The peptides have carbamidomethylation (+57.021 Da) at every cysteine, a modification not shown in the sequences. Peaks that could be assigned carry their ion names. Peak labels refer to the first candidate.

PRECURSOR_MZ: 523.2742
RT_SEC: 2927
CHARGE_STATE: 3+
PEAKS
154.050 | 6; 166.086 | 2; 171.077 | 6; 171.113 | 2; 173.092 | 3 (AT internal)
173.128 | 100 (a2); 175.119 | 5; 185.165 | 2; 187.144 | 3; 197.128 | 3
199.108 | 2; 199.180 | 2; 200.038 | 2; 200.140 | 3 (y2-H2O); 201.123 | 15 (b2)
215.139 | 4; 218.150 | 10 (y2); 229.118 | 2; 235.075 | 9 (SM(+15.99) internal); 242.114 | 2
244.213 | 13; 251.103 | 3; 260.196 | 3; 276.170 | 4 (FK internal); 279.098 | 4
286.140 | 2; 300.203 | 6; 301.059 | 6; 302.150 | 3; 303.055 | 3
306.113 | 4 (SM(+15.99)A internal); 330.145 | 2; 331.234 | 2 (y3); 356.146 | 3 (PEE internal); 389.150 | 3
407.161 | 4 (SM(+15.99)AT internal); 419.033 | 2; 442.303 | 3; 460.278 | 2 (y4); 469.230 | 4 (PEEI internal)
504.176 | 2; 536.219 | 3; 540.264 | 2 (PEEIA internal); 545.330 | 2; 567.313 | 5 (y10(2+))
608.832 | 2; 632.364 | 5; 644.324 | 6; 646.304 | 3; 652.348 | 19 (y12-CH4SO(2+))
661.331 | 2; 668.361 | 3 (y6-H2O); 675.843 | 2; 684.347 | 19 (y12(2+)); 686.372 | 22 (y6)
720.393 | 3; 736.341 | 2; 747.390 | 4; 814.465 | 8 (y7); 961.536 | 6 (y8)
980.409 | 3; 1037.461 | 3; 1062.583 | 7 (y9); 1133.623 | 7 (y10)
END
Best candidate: SISM(+15.99)ATFKPEEIAK
P(correct): 99%
Chemical formula: C69H114N16O23S
Intensity explained: 65%
Cleavages seen: 9 of 13
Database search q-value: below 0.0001
Organism: Entamoeba histolytica
Precursor neutral mass: 1566.801 Da

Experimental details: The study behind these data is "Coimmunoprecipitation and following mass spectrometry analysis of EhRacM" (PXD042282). The biological material was derived from Entamoeba histolytica HM-1:IMSS. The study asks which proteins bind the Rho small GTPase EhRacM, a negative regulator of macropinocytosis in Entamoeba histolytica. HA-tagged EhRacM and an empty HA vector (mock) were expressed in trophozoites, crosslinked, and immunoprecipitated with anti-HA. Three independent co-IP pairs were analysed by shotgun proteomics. Recorded for this sample: strain: HM-1:IMSS; material: trophozoites; genotype: HA-EhRacM overexpression; treatment: DSP crosslinking; medium: BIS medium; extract: anti-HA co-immunoprecipitation eluate. Proteolytic enzyme: trypsin. The spectra were recorded on Orbitrap Fusion Lumos.